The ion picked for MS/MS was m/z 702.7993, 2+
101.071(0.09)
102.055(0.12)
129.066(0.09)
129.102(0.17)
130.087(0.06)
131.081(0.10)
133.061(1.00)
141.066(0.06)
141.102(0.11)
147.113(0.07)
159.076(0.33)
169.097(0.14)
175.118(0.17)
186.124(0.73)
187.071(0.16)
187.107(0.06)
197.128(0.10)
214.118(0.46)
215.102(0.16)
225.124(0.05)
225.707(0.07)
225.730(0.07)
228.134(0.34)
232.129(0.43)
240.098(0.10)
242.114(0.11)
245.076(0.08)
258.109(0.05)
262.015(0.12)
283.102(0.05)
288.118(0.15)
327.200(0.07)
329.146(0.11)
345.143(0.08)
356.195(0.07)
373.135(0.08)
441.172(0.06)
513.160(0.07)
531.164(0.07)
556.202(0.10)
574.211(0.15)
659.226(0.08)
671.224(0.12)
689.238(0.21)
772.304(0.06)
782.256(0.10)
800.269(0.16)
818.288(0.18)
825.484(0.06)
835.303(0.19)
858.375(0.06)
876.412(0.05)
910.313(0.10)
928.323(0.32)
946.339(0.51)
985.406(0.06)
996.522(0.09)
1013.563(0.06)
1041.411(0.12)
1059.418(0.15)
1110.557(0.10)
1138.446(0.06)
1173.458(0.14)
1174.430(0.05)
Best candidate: TGEGGGDDEQINVN (confidence 99%)
Mods: none; Calculated mass: 1403.5801 Da; Error: +2.8 ppm; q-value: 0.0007; Measured neutral mass: 1403.584 Da; Cleavage: one end was not made by the enzyme
Fragment assignments: 133.061 is y1; 232.129 is y2; 159.076 is b2; 288.118 is b3; 345.143 is b4; 574.211 is b7; 689.238 is b8; 818.288 is b9; 946.339 is b10; 1059.418 is b11; 1173.458 is b12; 214.118 is y2-H2O; 215.102 is y2-NH3; 329.146 is y3-NH3; 141.066 is b2-H2O; 441.172 is b6-H2O; 556.202 is b7-H2O; 671.224 is b8-H2O; 800.269 is b9-H2O; 928.323 is b10-H2O; 1041.411 is b11-H2O; 131.081 is a2; 187.071 is int. GE; 228.134 is int. IN; 240.098 is int. EQ-H2O; 245.076 is int. DE; 258.109 is int. EQ; 327.200 is int. INV; 356.195 is int. QIN; 373.135 is int. DEQ; 101.071 is imm. Q; 102.055 is imm. E

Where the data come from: Source species: Streptomyces peucetius subsp. caesius. Digestion was done with trypsin. Fragment spectra were generated by HCD and measured on Q Exactive HF.